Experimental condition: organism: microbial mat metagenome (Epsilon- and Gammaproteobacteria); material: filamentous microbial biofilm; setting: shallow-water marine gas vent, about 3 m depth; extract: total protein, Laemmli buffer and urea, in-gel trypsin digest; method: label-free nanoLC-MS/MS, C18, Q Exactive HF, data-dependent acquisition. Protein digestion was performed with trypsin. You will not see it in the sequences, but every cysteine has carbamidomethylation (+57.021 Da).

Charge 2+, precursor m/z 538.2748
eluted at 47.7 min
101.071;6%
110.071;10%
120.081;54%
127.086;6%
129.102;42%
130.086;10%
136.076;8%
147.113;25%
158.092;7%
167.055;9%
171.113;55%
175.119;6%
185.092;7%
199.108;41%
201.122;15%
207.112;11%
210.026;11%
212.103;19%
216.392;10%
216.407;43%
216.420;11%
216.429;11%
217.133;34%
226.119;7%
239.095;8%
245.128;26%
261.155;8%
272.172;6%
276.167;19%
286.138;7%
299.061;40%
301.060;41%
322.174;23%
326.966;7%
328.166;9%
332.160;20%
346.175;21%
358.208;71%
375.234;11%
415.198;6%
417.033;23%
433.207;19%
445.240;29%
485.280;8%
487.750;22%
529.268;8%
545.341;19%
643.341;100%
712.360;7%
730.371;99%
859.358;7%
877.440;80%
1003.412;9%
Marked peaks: immonium F = 120.08, y1-H2O = 129.10, y1-NH3 = 130.09, y1 = 147.11, a2 = 171.11, int. SP = 185.09, b2 = 199.11, int. PN = 212.10, int. PF-CO = 217.13, int. PF = 245.13, y2 = 261.16, int. SPT = 286.14, y6 2+ = 322.17, b3-H2O = 328.17, int. PFS = 332.16, b3 = 346.18, y3 = 358.21, b4-H2O = 415.20, b4 = 433.21, y4 = 445.24, y9 2+ = 487.75, precursor-H2O 2+ = 529.27, y6 = 643.34, y7-H2O = 712.36, y7 = 730.37, y8 = 877.44
Top hit: TPFSPTSPNK (secure)
Chemical formula: C48H74N12O16
Theoretical neutral mass: 1074.5346 Da
Bonds covered: 8 of 9
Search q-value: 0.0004
Measured neutral mass: 1074.535 Da
Order not fixed by the main ion series: P5-T6